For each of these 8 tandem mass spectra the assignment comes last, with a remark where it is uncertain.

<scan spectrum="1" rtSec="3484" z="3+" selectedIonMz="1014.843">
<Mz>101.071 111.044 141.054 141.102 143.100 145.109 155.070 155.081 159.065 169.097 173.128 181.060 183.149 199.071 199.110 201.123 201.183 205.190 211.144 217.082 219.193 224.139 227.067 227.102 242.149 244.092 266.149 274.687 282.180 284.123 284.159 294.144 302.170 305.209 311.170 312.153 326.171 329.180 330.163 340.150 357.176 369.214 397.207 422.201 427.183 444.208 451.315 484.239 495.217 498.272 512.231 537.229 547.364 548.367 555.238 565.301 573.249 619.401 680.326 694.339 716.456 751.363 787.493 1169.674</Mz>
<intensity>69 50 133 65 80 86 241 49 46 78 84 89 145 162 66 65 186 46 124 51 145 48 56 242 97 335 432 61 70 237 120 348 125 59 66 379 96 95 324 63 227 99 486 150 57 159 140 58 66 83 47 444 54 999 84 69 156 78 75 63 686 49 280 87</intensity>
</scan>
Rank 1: (ac)-SSLQDIPLADPEGLS(ph)VEGPEVAPAPK(itraq8), 90%
Modifications: acetylation on the N-terminus, phosphorylation on S15 and an iTRAQ 8-plex tag on K26
Formula: C124[13C]7H213N31[15N]O48P
Theoretical neutral mass: 3041.5153 Da
Share of listed intensity explained: 56%
What each peak is: 101.071 [Imm-Q]; 199.071 [b2-18]; 217.082 [b2]; 266.149 [int(PAP)]; 274.687 [y2(2+)]; 282.180 [int(PLA)]; 284.123 [int(ADP)]; 302.170 [a3]; 305.209 [intact tag]; 311.170 [int(SLQ-18)]; 312.153 [b3-18]; 326.171 [int(DIP)]; 329.180 [int(SLQ)]; 330.163 [b3]; 357.176 [int(LQD)]; 397.207 [int(PLAD)]; 444.208 [int(SLQD)]; 451.315 [y1]; 548.367 [y2]; 555.238 [b5-18]; 573.249 [b5]; 619.401 [y3]; 716.456 [y4]; 787.493 [y5]; 1169.674 [y9]

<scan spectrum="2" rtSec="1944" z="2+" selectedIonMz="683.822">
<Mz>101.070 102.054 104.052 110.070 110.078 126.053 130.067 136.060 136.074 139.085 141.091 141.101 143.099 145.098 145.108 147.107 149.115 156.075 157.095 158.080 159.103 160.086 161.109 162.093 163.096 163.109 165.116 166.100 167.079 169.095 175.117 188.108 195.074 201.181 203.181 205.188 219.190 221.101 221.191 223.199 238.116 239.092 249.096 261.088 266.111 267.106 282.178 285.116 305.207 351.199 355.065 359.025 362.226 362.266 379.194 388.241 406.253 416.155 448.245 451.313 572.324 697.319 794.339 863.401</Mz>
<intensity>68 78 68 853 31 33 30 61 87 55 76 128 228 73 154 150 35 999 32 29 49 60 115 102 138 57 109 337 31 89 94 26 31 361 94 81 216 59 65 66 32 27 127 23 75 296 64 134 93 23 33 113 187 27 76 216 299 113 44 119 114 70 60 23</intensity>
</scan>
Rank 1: (itraq8)-TPS(ph)PALMEH, 95%
Modifications: an iTRAQ 8-plex tag on the N-terminus and phosphorylation on S3
Formula: C49[13C]7H92N14[15N]O20PS
Theoretical neutral mass: 1365.6307 Da
Share of listed intensity explained: 38%
What each peak is: 102.054 [Imm-E]; 104.052 [Imm-M]; 110.070 [Imm-H]; 156.075 [y1]; 267.106 [y2-18]; 285.116 [y2]; 406.253 [b1]; 416.155 [y3]; 572.324 [b3-98]; 863.401 [y8-98]

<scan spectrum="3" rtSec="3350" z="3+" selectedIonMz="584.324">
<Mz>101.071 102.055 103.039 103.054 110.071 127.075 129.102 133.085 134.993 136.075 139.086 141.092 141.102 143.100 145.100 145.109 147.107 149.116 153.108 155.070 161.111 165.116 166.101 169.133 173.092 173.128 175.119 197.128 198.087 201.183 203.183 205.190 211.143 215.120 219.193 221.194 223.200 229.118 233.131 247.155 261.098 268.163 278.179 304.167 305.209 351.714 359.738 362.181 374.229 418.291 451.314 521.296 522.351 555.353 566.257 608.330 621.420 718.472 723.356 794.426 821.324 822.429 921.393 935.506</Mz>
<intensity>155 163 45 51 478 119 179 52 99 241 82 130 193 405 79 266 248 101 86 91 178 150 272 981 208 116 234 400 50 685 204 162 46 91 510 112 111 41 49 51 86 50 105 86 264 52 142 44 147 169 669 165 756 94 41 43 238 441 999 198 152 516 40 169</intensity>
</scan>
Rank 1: (itraq8)-S(ph)FSDVLPVAK(itraq8), 85%; alternatively (itraq8)-SFS(ph)DVLPVAK(itraq8), 15%
The doubt is over which residue is modified.
Modifications: an iTRAQ 8-plex tag on the N-terminus, phosphorylation on S1 and an iTRAQ 8-plex tag on K10
Formula: C63[13C]14H128N17[15N]2O24P
Theoretical neutral mass: 1749.9528 Da
Share of listed intensity explained: 34%
What each peak is for the leading candidate: 268.163 [int(PVA)]; 305.209 [intact tag]; 359.738 [y4(2+)]; 451.314 [y1]; 521.296 [b2-98]; 522.351 [y2]; 608.330 [b3-98]; 621.420 [y3]; 718.472 [y4]; 723.356 [b4-98]; 821.324 [b4]; 822.429 [b5-98]; 935.506 [b6-98]

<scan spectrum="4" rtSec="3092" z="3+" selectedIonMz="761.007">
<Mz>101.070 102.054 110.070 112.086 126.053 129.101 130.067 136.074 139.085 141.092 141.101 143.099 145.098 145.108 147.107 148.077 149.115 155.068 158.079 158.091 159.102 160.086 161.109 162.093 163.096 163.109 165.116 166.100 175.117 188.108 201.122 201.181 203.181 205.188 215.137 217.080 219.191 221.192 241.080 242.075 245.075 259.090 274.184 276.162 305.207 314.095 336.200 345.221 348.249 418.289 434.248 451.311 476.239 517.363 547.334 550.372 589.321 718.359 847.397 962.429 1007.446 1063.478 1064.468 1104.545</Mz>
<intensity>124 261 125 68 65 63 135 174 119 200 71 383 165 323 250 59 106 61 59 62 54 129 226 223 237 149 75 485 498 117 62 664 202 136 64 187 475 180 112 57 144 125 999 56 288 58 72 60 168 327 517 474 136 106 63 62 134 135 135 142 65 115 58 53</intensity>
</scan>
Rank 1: (itraq8)-EIS(ph)M(ox)EDLTDEELSDVR, 98%
Modifications: an iTRAQ 8-plex tag on the N-terminus, phosphorylation on S3 and oxidation on M4
Formula: C83[13C]7H150N22[15N]O41PS
Theoretical neutral mass: 2280.0023 Da
Share of listed intensity explained: 31%
What each peak is: 102.054 [Imm-E]; 112.086 [Imm-R-17]; 158.091 [y1-17]; 175.117 [y1]; 274.184 [y2]; 305.207 [intact tag]; 434.248 [b1]; 476.239 [y4]; 547.334 [b2]; 589.321 [y5]; 718.359 [y6]; 847.397 [y7]; 962.429 [y8]; 1007.446 [b6-98]; 1063.478 [y9]

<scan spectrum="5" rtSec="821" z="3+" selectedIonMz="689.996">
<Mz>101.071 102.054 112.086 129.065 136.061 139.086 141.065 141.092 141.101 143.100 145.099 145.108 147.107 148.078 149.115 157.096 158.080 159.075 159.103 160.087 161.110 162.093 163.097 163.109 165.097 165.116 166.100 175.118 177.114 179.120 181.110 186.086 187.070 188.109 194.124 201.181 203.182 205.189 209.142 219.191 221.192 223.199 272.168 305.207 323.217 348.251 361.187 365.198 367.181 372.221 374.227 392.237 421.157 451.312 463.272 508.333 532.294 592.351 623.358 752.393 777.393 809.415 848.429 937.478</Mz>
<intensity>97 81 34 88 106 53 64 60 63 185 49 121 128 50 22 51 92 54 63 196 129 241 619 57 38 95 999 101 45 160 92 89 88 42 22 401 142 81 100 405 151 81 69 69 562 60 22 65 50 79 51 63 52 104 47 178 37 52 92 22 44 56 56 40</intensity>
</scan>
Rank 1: (itraq8)-SAS(ph)STGANAGAGEDGK(itraq8), 40%; alternatively (itraq8)-SASS(ph)TGANAGAGEDGK(itraq8), 30%; alternatively (itraq8)-SASST(ph)GANAGAGEDGK(itraq8), 15%
The doubt is over which residue is modified.
What each peak is for the leading candidate: 102.054 [Imm-E]; 305.207 [intact tag]; 392.237 [b1]; 451.312 [y1]; 463.272 [b2]; 508.333 [y2]; 532.294 [b3-98]; 623.358 [y3]; 752.393 [y4]; 777.393 [b6-98]; 809.415 [y5]; 848.429 [b7-98]; 937.478 [y7]

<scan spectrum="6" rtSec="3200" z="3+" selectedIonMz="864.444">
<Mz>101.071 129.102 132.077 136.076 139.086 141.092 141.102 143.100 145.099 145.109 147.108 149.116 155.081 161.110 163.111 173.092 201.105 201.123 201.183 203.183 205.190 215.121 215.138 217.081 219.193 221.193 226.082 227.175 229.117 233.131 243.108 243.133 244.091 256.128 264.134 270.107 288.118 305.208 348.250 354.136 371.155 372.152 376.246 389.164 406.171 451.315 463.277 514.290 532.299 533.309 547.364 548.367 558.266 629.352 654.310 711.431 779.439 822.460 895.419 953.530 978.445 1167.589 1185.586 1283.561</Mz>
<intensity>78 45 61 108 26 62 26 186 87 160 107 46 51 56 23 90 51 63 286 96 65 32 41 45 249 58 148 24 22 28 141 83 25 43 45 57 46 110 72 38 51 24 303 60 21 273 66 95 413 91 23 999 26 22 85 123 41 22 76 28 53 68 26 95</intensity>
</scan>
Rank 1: (itraq8)-ASS(ph)PPATATDILENQYPK(itraq8), 98%
Modifications: an iTRAQ 8-plex tag on the N-terminus, phosphorylation on S3 and an iTRAQ 8-plex tag on K18
Formula: C97[13C]14H180N27[15N]2O39P
Theoretical neutral mass: 2590.3141 Da
Share of listed intensity explained: 61%
What each peak is: 101.071 [Imm-Q]; 136.076 [Imm-Y]; 155.081 [int(AT-18)]; 173.092 [int(AT)]; 201.123 [int(DI-28)]; 215.138 [int(LE-28)]; 217.081 [int(TD)]; 226.082 [int(EN-18)]; 227.175 [int(IL)]; 229.117 [int(DI)]; 243.108 [int(NQ)]; 243.133 [int(LE)]; 244.091 [int(EN)]; 270.107 [int(ATD-18)]; 288.118 [int(ATD)]; 305.208 [intact tag]; 348.250 [a1]; 376.246 [b1]; 389.164 [int(TATD)]; 406.171 [int(NQY)]; 451.315 [y1]; 463.277 [b2]; 532.299 [b3-98]; 548.367 [y2]; 629.352 [b4-98]; 711.431 [y3]; 822.460 [y4-17]; 895.419 [b6]; 953.530 [y5]; 978.445 [b7-18]; 1185.586 [b10-98]; 1283.561 [b10]

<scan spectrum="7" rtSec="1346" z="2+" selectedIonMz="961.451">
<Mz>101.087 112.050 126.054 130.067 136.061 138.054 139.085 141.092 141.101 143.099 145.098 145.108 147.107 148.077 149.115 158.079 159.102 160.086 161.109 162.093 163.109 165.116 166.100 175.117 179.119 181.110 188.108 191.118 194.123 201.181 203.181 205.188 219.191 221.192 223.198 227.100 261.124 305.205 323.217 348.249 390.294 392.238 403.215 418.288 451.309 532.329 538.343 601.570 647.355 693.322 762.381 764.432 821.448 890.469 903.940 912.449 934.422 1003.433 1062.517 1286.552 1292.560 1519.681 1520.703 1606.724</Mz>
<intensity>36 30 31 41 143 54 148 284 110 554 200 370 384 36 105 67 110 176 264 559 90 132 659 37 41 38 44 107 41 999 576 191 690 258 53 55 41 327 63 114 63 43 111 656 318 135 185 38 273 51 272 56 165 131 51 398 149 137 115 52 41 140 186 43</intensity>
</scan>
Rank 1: (itraq8)-INDDGDS(ph)GPESK(itraq8), 90%
Modifications: an iTRAQ 8-plex tag on the N-terminus, phosphorylation on S7 and an iTRAQ 8-plex tag on K12
Formula: C62[13C]14H125N20[15N]2O33P
Theoretical neutral mass: 1920.8927 Da
Share of listed intensity explained: 28%
What each peak is: 305.205 [intact tag]; 390.294 [a1]; 418.288 [b1]; 451.309 [y1]; 532.329 [b2]; 538.343 [y2]; 647.355 [b3]; 762.381 [b4]; 764.432 [y4]; 821.448 [y5]; 890.469 [y6-98]; 912.449 [p-98(2+)]; 934.422 [b6]; 1062.517 [y8-98]; 1286.552 [b10-98]; 1292.560 [y10-98]

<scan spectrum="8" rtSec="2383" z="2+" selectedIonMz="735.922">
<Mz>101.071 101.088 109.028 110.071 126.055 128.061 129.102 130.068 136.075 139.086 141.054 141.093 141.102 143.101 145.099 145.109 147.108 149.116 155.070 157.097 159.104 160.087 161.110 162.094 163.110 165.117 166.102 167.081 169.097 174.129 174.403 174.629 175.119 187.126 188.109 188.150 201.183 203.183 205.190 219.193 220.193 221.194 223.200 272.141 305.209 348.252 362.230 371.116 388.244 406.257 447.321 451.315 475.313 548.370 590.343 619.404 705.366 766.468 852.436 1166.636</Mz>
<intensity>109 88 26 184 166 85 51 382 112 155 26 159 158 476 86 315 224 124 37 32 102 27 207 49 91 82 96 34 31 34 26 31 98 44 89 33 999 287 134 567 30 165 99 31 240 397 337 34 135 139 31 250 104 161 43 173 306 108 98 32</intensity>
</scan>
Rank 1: (itraq8)-GLDDFPAK(itraq8), 99%
Modifications: an iTRAQ 8-plex tag on the N-terminus and an iTRAQ 8-plex tag on K8
Formula: C53[13C]14H107N15[15N]2O19
Theoretical neutral mass: 1469.8340 Da
Share of listed intensity explained: 19%
What each peak is: 305.209 [intact tag]; 362.230 [b1]; 447.321 [a2]; 451.315 [y1]; 475.313 [b2]; 590.343 [b3]; 619.404 [y3]; 705.366 [b4]; 766.468 [y4]; 852.436 [b5]

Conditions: This sample is of Drosophila melanogaster origin. Conditions of this sample: material: male reproductive system (testis, accessory gland, ejaculatory duct, ejaculatory bulb); extract: TiO2 phosphopeptide enrichment; mixed conditions: Wolbachia wMel-infected and uninfected males, 3 replicates each. The protein sample was treated with trypsin for digestion. Instrument used: Q Exactive HF. Fragmentation used: HCD.